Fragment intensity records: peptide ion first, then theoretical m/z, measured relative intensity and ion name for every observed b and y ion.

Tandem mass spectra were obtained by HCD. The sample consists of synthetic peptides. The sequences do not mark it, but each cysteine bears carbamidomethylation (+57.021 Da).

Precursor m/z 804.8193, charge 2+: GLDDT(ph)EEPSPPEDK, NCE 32
147.11 ... 6 "y1"
171.11 ... 15 "b2"
262.14 ... 11 "y2"
286.14 ... 21 "b3"
488.24 ... 21 "y4"
585.29 ... 100 "y5"
672.32 ... 12 "y6"
769.37 ... 81 "y7"
898.42 ... 12 "y8"
1027.46 ... 9 "y9"

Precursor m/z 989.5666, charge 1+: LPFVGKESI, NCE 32
211.14 ... 70 "b2"
358.21 ... 100 "b3"
457.28 ... 57 "b4"
476.27 ... 32 "y4"
514.30 ... 15 "b5"
533.29 ... 84 "y5"
632.36 ... 44 "y6"
642.40 ... 71 "b6"
771.44 ... 58 "b7"
779.43 ... 14 "y7"
858.47 ... 41 "b8"
876.48 ... 65 "y8"

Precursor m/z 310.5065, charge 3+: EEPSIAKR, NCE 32
175.12 ... 42 "y1"
187.63 ... 3 "y3²⁺"
244.17 ... 3 "y4²⁺"
287.69 ... 10 "y5²⁺"
303.21 ... 13 "y2"
336.21 ... 14 "y6²⁺"
374.25 ... 57 "y3"
487.34 ... 32 "y4"
574.37 ... 100 "y5"